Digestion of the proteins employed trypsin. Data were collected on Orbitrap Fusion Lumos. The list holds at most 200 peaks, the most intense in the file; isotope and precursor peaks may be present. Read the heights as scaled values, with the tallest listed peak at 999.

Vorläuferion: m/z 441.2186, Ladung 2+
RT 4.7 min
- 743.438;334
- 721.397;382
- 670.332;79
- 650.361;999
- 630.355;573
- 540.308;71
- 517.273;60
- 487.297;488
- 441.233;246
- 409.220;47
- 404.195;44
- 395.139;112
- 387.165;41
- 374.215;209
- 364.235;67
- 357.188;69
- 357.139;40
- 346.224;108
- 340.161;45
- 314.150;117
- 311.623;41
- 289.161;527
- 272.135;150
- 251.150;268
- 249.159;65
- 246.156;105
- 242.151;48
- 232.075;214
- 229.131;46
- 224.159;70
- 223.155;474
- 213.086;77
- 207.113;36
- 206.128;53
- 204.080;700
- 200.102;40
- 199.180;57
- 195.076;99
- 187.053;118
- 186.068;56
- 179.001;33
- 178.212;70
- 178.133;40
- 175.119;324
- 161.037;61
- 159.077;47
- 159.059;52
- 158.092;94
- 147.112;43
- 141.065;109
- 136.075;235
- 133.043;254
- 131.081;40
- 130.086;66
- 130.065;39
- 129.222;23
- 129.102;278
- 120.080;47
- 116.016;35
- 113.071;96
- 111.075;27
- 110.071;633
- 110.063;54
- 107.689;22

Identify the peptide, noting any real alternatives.
- C(+57.02)AYLQAR | confident, 99%

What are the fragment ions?
133.043 a1, 136.075 immonium Y, 158.092 y1-NH3, 175.119 y1, 200.102 internal QA, 204.080 a2, 229.131 y2-NH3, 232.075 b2, 242.151 internal LQ, 246.156 y2, 357.188 y3-NH3, 374.215 y3, 395.139 b3, 487.297 y4, 650.361 y5, 721.397 y6

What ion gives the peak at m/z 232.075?
Peak m/z 232.075 -> b2: the first 2 residues (CA), charge 1+.

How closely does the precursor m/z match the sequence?
The calculated m/z equals 441.2185; accordingly, the error equals +0.1 ppm.

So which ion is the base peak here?
At m/z 650.361 the ion is y5, which denotes the last 5 residues (YLQAR), charge 1+.